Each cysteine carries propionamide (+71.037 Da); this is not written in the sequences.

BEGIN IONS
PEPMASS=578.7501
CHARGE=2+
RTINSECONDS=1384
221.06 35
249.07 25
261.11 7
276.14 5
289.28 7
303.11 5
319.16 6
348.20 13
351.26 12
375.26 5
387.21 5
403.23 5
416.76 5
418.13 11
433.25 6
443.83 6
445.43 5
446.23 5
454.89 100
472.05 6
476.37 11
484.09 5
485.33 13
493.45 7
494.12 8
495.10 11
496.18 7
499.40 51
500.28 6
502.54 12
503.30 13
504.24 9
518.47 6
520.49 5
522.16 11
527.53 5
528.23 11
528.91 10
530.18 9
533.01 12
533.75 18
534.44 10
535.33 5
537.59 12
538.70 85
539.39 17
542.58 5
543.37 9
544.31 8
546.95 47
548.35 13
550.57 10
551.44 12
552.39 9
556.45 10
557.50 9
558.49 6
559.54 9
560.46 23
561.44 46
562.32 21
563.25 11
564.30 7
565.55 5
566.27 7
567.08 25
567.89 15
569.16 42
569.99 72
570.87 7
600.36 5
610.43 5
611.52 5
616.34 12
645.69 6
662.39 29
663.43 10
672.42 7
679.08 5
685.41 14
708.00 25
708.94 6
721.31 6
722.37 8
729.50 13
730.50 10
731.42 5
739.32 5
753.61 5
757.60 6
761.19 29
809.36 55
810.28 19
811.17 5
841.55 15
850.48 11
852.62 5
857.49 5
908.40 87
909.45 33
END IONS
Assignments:
y7^2: 454.89
y7: 908.40
parent-H2O^2: 569.99
y6: 809.36
y4: 546.95
a2: 221.06
y7 iso1: 909.45
y5: 662.39
b2: 249.07
y6 iso1: 810.28
b3: 348.20
y8^2: 528.23
b4: 495.10
y3: 418.13
y5 iso1: 663.43
y2: 289.28
b6-H2O: 721.31
b6: 739.32
Sequence: TFVM[+15.9949]DEENR (prob. 99%)
Modified residues: oxidation on M4; Backbone bonds with an ion: 7 of 8; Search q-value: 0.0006; Neutral mass: 1155.486 Da; Residues the ladder does not order: N8-R9

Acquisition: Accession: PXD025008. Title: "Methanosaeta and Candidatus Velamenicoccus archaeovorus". Enzymatic digestion was performed using trypsin. How were the spectra acquired? On LTQ Orbitrap Velos, using CID. The fragment scans are low resolution (about ±0.5 m/z).